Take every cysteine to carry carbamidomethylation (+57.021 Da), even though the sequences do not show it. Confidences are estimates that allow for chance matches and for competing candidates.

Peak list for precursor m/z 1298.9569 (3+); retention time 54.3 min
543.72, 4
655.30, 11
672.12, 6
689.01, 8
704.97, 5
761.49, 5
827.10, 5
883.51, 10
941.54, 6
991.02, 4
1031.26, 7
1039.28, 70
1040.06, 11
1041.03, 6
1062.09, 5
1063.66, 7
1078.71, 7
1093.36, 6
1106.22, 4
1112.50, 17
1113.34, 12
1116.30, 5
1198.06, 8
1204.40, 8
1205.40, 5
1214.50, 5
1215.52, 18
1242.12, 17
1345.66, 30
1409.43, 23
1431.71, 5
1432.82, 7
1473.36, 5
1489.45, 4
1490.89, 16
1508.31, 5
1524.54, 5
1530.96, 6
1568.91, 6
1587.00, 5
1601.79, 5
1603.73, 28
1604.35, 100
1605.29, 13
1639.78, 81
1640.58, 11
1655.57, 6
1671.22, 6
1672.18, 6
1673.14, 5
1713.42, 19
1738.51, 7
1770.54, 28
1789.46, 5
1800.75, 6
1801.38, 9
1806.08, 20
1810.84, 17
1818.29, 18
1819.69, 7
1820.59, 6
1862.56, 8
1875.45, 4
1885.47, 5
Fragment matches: 761.49 y13^2+ | 883.51 y15^2+ +DE | 1039.28 y18^2+ +PVD | 1112.50 y19^2+ +F | 1214.50 y21^2+ +GF | 1409.43 y25^2+ | 1490.89 y26^2+ +Y | 1603.73 y28^2+ +PE | 1093.36 y29^3+ +A | 1524.54 b15 | 1810.84 b33^2+ | 1800.75 b17-H2O | 1801.38 b33-H2O^2+
Potential peptides: {"ATIANM[+15.9949]APEYGATCGFFPVDDEVLNYLTLTGRDEK": "90%"}
Elemental formula: C171H260N42O58S2
Precursor error: +9.3 ppm
Bonds covered: 11 of 34
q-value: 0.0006
Protein: Aconitate hydratase (C8U37_101223, A0A2T5IRD3)
Protein positions: 302-336
Species: Trichococcus patagoniensis
Order not fixed by the main ion series: A1-M6, P8-E9, G11-C14, P18-D20, D21-E22, V23-D33, E34-K35

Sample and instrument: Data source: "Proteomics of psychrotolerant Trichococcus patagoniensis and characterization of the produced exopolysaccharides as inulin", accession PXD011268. The biological material was derived from Trichococcus patagoniensis. Sample conditions: strain: DSM 18806T; material: cells; treatment: growth at 30 °C; extract: French press lysate, in-gel tryptic digest; fraction: gel slice a. The digest was prepared with trypsin. Fragmentation was carried out by CID, with LTQ Orbitrap as the instrument. The fragment scans are low resolution (about ±0.5 m/z).